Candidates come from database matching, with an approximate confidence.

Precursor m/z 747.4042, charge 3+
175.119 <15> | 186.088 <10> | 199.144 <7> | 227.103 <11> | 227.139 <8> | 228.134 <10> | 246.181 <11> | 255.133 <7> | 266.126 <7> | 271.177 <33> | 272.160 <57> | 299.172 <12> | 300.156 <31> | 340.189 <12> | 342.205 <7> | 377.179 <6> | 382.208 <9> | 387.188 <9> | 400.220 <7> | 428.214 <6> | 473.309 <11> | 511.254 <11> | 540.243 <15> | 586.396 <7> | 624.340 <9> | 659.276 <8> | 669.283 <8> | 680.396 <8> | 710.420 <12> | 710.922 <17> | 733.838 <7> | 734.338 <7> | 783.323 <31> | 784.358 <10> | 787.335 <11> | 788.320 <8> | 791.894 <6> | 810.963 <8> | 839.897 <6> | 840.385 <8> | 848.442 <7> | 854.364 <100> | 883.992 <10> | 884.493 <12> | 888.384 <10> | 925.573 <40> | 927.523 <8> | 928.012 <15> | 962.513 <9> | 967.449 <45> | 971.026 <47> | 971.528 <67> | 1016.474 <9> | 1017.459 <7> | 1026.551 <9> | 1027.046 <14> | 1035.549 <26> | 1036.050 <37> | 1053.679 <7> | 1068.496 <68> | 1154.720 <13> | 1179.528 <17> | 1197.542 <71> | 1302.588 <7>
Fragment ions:
246.18,y(2)
272.16,a(2)
300.16,b(2)
340.19,PEI internal
387.19,b(3)
473.31,y(4)
586.40,y(5)
680.40,PEILNL internal
710.42,y(12)(2+)
710.92,y(12)(2+)+i
883.99,y(15)(2+)
884.49,y(15)(2+)+i
925.57,y(8)
962.51,y(17)-17(2+)
971.03,y(17)(2+)
971.53,y(17)(2+)+i
1026.55,y(18)-18(2+)
1027.05,y(18)-18(2+)+i
1035.55,y(18)(2+)
1036.05,y(18)(2+)+i
1154.72,y(10)
Likeliest peptide: [+57.0215]-IESSFAEHQTKPEILNLVK - high
PTMs: carbamidomethylation on the N-terminus | Chemical formula: C100H162N26O32 | Matched intensity: 40% | Cleavages seen: 10 of 18 | Measured neutral mass: 2239.191 Da

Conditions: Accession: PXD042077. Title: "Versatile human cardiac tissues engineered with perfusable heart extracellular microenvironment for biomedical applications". Organism of origin: Sus scrofa domesticus. Sample details: material: decellularized heart extracellular matrix hydrogel. Peptides were generated by digestion with trypsin. Spectra from Q Exactive HF, fragmentation method HCD.